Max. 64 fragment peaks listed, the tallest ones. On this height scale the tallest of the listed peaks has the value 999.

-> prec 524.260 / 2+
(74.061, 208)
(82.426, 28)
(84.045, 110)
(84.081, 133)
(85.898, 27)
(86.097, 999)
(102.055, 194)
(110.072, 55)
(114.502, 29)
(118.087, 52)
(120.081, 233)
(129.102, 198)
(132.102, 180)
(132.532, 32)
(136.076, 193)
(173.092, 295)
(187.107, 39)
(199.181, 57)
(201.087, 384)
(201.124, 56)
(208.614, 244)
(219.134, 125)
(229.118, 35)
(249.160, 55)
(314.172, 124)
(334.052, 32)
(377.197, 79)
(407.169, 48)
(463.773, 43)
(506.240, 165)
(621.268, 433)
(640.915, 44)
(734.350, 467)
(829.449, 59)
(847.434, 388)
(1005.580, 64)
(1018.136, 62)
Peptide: AEILDEMRA, probability 0.99
PTMs: none
Molecular formula: C43H74N12O16S
Theoretical neutral mass: 1046.5066 Da
Matched intensity: 62%
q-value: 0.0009
Observed mass: 1046.505 Da
Order not fixed by the main ion series: A1-E2, M7-A9
Assigned peaks: imm(E-18) = 84.045, imm(L/I) = 86.097, imm(E) = 102.055, a2 = 173.092, b2 = 201.087, int LD-28 = 201.124, int LD = 229.118, b3 = 314.172, y3 = 377.197, y4 = 506.240, y5 = 621.268, y6 = 734.350, y7 = 847.434

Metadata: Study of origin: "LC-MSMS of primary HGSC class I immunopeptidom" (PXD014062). Biological source: Homo sapiens. Recorded for this sample: material: ovarian tumor tissue; clinical group: high-grade serous ovarian carcinoma; extract: MHC class I immunoprecipitated peptides (W6/32). Prep note: protease digestion skipped. For these measurements the instrument was Q Exactive HF.